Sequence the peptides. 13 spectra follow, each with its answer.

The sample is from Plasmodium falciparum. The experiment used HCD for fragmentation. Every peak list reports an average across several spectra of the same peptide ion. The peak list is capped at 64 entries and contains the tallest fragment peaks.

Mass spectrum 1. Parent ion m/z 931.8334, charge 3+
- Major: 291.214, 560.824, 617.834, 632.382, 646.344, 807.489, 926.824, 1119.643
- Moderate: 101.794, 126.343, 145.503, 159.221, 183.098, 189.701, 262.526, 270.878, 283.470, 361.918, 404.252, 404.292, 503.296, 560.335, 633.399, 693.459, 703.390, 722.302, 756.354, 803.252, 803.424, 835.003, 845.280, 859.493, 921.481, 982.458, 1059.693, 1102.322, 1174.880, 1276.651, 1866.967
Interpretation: (itraq4)-K(itraq4)YINPTNNGINSNTDNINNIK(itraq4)
Conf.: probable
Elemental formula: C111[13C]9H197N34[15N]3O39 | Intensity explained: 40%
Fragment ions:
ion	m/z
b4	807.489
y1	291.214
y4	632.382
b7	1119.643
b3	693.459
b6(2+)	503.296
y10	1276.651
y6	859.493
y2	404.292
b4(2+)	404.252
b7(2+)	560.335

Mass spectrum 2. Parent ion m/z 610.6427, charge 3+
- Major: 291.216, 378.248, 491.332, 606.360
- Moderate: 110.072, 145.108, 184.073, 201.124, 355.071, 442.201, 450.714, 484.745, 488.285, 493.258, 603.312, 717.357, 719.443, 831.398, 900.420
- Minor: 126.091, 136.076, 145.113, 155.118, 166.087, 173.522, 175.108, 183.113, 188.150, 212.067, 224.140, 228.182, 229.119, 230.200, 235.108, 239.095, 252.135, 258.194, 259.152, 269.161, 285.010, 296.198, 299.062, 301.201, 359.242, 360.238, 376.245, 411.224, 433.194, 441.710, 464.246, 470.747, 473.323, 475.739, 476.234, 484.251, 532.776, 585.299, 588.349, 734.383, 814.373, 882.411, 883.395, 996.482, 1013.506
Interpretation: (itraq4)-ITEDNNS(ph)LLDISK(itraq4)
Conf.: secure
Elemental formula: C69[13C]6H129N18[15N]2O30P | Intensity explained: 60%
Fragment ions:
ion	m/z
y2	378.248
y4	606.360
y3	491.332
y1	291.216
b7-98	900.420
b4	603.312
y5	719.443
b5	717.357
int. IS	201.124
b6	831.398
b3	488.285
whole tag	145.108
b1	258.194
b8-98	1013.506
b6-17	814.373
b2	359.242
int. LD	229.119
a1	230.200
int. IS-18	183.113
y2-18	360.238
y4-18	588.349
y3-18	473.323
b4-18	585.299

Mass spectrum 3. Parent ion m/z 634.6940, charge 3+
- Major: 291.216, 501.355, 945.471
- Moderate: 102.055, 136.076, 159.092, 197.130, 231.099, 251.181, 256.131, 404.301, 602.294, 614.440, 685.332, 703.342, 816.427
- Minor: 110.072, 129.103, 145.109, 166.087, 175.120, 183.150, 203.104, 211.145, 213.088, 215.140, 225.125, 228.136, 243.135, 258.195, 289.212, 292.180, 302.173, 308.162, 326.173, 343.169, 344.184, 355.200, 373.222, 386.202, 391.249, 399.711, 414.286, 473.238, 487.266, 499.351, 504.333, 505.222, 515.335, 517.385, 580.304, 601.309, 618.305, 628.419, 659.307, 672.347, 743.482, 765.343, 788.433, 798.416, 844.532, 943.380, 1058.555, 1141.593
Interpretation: (itraq4)-IDNDTLEITELPIK(itraq4)
Conf.: secure
Elemental formula: C79[13C]6H144N18[15N]2O28 | Intensity explained: 75%
Fragment ions:
ion	m/z
y3	501.355
y1	291.216
b7	945.471
b5	703.342
y2	404.301
b6	816.427
b4	602.294
b5-18	685.332
int. TL-18	197.130
y4	614.440
imm. E	102.055
y3(2+)	251.181
int. TE	231.099
whole tag	145.109
int. TL	215.140
int. LP-28	183.150
b6-18	798.416
int. TLE-18	326.173
y5	743.482
int. LE	243.135
y6	844.532
b3	487.266
b2	373.222
int. LE-18	225.125
int. TE-18	213.088
b8	1058.555
int. TLE	344.184
int. TE-28	203.104
b9-18	1141.593
b1	258.195
int. LP	211.145
a6	788.433

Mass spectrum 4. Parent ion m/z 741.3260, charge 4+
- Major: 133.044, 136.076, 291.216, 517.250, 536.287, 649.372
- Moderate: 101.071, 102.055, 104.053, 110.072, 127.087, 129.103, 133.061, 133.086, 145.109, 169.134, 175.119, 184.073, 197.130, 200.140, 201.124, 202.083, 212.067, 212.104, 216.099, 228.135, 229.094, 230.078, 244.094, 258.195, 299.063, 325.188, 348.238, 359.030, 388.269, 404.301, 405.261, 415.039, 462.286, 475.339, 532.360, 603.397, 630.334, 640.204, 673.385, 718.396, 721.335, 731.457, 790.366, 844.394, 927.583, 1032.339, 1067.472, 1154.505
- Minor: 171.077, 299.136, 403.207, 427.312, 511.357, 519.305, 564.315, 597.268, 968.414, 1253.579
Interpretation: (itraq4)-LYDLC(cam)C(cam)TMNEQHVSNYC(cam)INNNR
Conf.: secure
Elemental formula: C118[13C]3H188N37[15N]O41S4 | Intensity explained: 42%
Fragment ions:
ion	m/z
imm. Y	136.076
b3	536.287
imm. C(cam)	133.044
b4	649.372
y4	517.250
imm. H	110.072
y5	630.334
y9	1154.505
y6	790.366
whole tag	145.109
b1	258.195
imm. E	102.055
imm. Q	101.071
imm. M	104.053
y1	175.119
y8	1067.472
y10	1253.579
y3	403.207

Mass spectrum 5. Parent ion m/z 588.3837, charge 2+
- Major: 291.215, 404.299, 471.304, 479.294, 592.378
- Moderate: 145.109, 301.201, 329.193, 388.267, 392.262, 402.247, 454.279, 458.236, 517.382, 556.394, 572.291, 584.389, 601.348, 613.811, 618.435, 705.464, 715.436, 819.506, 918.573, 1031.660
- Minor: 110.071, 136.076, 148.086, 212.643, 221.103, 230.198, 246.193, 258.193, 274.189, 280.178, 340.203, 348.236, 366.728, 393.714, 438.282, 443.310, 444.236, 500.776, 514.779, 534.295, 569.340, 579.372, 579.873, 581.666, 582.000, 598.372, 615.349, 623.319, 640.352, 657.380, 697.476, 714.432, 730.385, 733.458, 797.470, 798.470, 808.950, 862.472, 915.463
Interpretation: (itraq4)-IVNILSTK(itraq4)
Conf.: secure
Elemental formula: C48[13C]6H98N12[15N]2O14 | Intensity explained: 52%
Fragment ions:
ion	m/z
y1	291.215
y4	592.378
y3	479.294
b3	471.304
b4	584.389
y2	392.262
whole tag	145.109
y7	918.573
y6	819.506
b3-17	454.279
y5	705.464
a4	556.394
b1	258.193
p-17(2+)	579.873
y1-17	274.189
b5	697.476
a1	230.198
a3	443.310

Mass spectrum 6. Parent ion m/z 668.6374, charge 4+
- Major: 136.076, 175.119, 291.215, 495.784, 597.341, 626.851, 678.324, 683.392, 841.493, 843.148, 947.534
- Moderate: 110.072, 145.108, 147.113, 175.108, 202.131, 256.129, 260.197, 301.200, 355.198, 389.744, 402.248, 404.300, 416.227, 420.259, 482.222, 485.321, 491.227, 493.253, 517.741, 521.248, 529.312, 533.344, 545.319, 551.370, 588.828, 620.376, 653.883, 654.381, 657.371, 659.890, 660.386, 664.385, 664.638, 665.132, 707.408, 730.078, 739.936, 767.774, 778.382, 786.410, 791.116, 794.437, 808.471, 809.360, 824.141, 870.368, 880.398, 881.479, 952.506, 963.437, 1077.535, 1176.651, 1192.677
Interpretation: (itraq4)-GVALHRPDVYLLPPAREQLNLR
Conf.: secure
Elemental formula: C118[13C]3H199N36[15N]O31 | Intensity explained: 46%
Fragment ions:
ion	m/z
b8(2+)	495.784
y14(2+)	841.493
y16(2+)	947.534
b10(2+)	626.851
b11(2+)	683.392
imm. Y	136.076
y10(2+)	597.341
y1	175.119
b20(2+)	1192.677
b12(2+)	739.936
y10-17(2+)	588.828
y20(3+)	791.116
b6(2+)	389.744
imm. H	110.072
y10-17	1176.651
whole tag	145.108
b9(2+)	545.319
b1	202.131
y21(3+)	824.141
b4	485.321
p-17(4+)	664.385
y11(2+) 13C	654.381
b2	301.200
y11(2+)	653.883
y3	402.248
p-17(4+) 13C	664.638

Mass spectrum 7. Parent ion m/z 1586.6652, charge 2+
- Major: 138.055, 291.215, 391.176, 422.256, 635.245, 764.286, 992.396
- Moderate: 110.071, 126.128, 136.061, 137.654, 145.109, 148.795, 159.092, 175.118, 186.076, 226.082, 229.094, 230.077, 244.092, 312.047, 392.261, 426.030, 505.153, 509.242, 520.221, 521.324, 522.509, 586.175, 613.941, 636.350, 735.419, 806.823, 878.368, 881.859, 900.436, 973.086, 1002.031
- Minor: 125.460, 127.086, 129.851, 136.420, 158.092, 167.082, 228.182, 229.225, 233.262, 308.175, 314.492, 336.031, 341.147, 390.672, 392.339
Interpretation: (itraq4)-MDEDEIDVEQENNNDNC(cam)NDVDVMK(itraq4)
Conf.: probable
Elemental formula: C119[13C]6H198N34[15N]2O54S3 | Intensity explained: 54%
Fragment ions:
ion	m/z
y1	291.215
b4	635.245
b5	764.286
b7	992.396
b2	391.176
y2	422.256
whole tag	145.109
b3	520.221
int. EN	244.092
y3	521.324
int. NN	229.094
int. EN-18	226.082
y5	735.419
y4	636.350
int. ND	230.077

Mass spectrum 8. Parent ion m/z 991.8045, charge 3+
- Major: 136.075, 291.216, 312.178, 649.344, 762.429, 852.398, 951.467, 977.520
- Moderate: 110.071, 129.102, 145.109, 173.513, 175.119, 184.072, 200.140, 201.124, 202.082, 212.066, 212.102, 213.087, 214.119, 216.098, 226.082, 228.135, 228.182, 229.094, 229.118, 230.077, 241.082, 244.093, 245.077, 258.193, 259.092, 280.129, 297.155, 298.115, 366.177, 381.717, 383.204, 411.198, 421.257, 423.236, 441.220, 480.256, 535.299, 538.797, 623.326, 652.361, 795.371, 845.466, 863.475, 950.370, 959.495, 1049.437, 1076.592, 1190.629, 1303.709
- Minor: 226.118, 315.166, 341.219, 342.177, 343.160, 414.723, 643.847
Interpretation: (itraq4)-LYNNLTNVNLINS(ph)NIVGGDS(ph)IEHR
Conf.: secure
Elemental formula: C118[13C]3H199N36[15N]O46P2 | Intensity explained: 65%
Fragment ions:
ion	m/z
y8-98	852.398
y9-98	951.467
b5	762.429
b4	649.344
b7	977.520
imm. Y	136.075
y2	312.178
int. NL	228.135
b8	1076.592
y1	175.119
int. NN	229.094
int. NL-28	200.140
y5-98	623.326
whole tag	145.109
b9	1190.629
int. NV	214.119
int. GGD	230.077
int. TN	216.098
b6	863.475
y8	950.370
b6-18	845.466
y7-98	795.371
imm. H	110.071
y9	1049.437
b10	1303.709
int. TNV-18	297.155
b3	535.299
y3	441.220
b1	258.193
b2	421.257
int. NNL	342.177
int. NLI	341.219
int. TNV	315.166

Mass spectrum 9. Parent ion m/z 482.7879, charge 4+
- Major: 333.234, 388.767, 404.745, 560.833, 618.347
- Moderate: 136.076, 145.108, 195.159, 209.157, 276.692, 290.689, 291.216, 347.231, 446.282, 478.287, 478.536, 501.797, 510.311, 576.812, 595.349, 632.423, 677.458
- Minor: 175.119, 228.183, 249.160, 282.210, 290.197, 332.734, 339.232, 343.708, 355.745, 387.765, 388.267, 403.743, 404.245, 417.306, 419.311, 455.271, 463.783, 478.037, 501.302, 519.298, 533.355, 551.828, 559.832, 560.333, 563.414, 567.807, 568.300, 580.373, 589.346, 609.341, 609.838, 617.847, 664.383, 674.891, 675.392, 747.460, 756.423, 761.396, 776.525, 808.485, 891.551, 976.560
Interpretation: (itraq4)-K(itraq4)YIDTQDVNK(itraq4)K(itraq4)
Conf.: secure
Elemental formula: C75[13C]12H146N20[15N]4O24 | Intensity explained: 72% | From protein: Serine-repeat antigen protein 5 (SERA5, Q9TY95) | Organism: Plasmodium falciparum
Fragment ions:
ion	m/z
b4(2+)	404.745
y4(2+)	388.767
y7(2+)	560.833
y8(2+)	618.347
b7(2+)	576.812
y1	291.216
y5(2+)	446.282
p-17(4+)	478.536
p-18(4+)	478.287
y6-17(2+)	501.797
b3(2+)	347.231
b2(2+)	290.689
whole tag	145.108
b1(2+)	209.157
y6(2+)	510.311
imm. Y	136.076
y3	677.458
y3(2+)	339.232
b4	808.485
y5	891.551
y8-17(2+)	609.838
b2	580.373
y6-18(2+)	501.302
y8-18(2+)	609.341
b5(2+)	455.271
y2	563.414
b6(2+)	519.298
y4	776.525
y10(2+)	756.423
b7-17(2+)	568.300
y9(2+) 13C	675.392
b1	417.306
y2(2+)	282.210
y9(2+)	674.891
y7-18(2+)	551.828
b7-18(2+)	567.807

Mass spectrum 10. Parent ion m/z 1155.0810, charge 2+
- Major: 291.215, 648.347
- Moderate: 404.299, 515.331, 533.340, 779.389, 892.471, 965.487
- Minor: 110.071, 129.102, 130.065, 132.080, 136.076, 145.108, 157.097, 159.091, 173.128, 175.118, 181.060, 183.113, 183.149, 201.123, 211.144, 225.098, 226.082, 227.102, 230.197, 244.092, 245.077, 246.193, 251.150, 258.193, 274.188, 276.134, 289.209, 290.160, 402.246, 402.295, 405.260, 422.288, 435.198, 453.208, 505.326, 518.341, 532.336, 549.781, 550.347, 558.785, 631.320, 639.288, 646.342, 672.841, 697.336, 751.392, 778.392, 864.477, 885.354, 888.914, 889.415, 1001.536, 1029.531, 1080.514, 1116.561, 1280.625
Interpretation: (itraq4)-LFQDMLHSIDWMDEIK(itraq4)
Conf.: secure
Elemental formula: C99[13C]6H161N23[15N]2O29S2 | Intensity explained: 80%
Fragment ions:
ion	m/z
b4	648.347
y1	291.215
b5	779.389
y2	404.299
y3-18	515.331
b6	892.471
y6	965.487
whole tag	145.108
imm. H	110.071
a5	751.392
a3	505.326
b7	1029.531
b1	258.193
a6	864.477
y7	1080.514
b2	405.260
b4-17	631.320
b10(2+)	672.841
a7	1001.536
int. HSID	453.208
imm. W	159.091
y9	1280.625
a1	230.197
b13(2+) 13C	889.415
int. SI-18	183.113
int. HS	225.098
int. SI	201.123
b8	1116.561
int. SI-28	173.128
int. QD	244.092
int. LH	251.150
b8(2+)	558.785
y1-17	274.188
b13(2+)	888.914
b8-18(2+)	549.781
int. FQ	276.134
int. DE	245.077

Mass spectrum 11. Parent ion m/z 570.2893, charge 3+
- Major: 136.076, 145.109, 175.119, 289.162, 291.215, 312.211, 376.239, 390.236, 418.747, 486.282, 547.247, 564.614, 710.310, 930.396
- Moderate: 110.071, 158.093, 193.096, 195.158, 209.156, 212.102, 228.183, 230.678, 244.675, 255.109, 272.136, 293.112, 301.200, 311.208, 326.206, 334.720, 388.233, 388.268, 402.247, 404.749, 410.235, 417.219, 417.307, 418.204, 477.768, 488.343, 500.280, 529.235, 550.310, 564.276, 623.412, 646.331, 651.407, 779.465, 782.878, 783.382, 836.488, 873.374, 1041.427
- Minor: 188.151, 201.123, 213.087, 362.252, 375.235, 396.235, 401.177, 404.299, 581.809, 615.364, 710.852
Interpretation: (itraq4)-K(itraq4)AYQGYYEENR
Conf.: secure
Elemental formula: C71[13C]6H113N19[15N]2O23 | Intensity explained: 61%
Fragment ions:
ion	m/z
imm. Y	136.076
y5	710.310
b4(2+)	390.236
y7	930.396
b5(2+)	418.747
y4	547.247
y1	175.119
y2	289.162
p-17(3+)	564.614
whole tag	145.109
y2-17	272.136
b3(2+)	326.206
y3	418.204
b5	836.488
y6	873.374
b3	651.407
b1(2+)	209.156
a3	623.412
y1-17	158.093
b2(2+)	244.675
b6(2+)	500.280
b8(2+)	646.331
y8-17	1041.427
b2	488.343
int. YE	293.112
b4	779.465
b5-17(2+)	410.235
y4-18	529.235
b1	417.307
b9(2+)	710.852
y3-17	401.177
b7(2+)	581.809

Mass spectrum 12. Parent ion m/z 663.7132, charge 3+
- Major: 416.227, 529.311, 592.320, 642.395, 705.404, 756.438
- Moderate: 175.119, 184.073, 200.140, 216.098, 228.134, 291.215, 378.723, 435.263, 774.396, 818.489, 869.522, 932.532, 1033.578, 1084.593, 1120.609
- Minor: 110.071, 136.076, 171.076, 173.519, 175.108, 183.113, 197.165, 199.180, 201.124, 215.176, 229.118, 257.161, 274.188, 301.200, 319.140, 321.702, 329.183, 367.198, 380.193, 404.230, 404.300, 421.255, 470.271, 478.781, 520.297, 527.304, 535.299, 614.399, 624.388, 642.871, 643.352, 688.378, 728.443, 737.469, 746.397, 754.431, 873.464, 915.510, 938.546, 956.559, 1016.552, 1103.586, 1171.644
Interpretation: (itraq4)-GVDLLNLSTNILGNFVR
Conf.: secure
Elemental formula: C86[13C]3H149N24[15N]O26 | Intensity explained: 79%
Fragment ions:
ion	m/z
y6	705.404
b6	756.438
y5	592.320
b4	529.311
b3	416.227
b5	642.395
y8	932.532
y7	818.489
y1	175.119
b7	869.522
y9	1033.578
y10	1120.609
int. LN	228.134
int. LN-28	200.140
int. TN	216.098
y4	535.299
b5-18	624.388
int. LS	201.124
b10	1171.644
a6	728.443
int. GNF	319.140
b2	301.200
y3-17	404.230
int. LS-18	183.113
y2-17	257.161
y10-17	1103.586
b8-18	938.546
y3	421.255
y9-17	1016.552
b8	956.559
int. DL	229.118
int. TNI	329.183
y6-17	688.378
a5	614.399
y2	274.188
y8-17	915.510

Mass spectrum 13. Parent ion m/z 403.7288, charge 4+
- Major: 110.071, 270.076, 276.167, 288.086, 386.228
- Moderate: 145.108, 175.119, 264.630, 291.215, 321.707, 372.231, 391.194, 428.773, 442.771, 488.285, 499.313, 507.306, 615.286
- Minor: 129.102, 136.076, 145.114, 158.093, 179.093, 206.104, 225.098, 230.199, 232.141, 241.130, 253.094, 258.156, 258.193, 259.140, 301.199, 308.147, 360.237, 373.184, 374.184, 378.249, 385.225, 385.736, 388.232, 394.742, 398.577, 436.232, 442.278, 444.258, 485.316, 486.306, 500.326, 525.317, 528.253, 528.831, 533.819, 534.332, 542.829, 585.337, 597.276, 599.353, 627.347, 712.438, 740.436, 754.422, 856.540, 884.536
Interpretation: (itraq4)-LIDREIISHDTR
Conf.: secure
Elemental formula: C66[13C]3H118N21[15N]O22 | Intensity explained: 55%
Fragment ions:
ion	m/z
y2	276.167
imm. H	110.071
b5(2+)	386.228
y3	391.194
b6(2+)	442.771
y1	175.119
y4(2+)	264.630
b4(2+)	321.707
y5	615.286
b7(2+)	499.313
whole tag	145.108
b8(2+)	542.829
b3	486.306
y4	528.253
b1	258.193
b8-18(2+)	533.819
y1-17	158.093
b6	884.536
y2-17	259.140
a6	856.540
int. HD	253.094
y5-18	597.276
int. SH	225.098
int. IDR	385.225
b5-17	754.422
y5(2+)	308.147
y3-18	373.184
y2-18	258.156
a1	230.199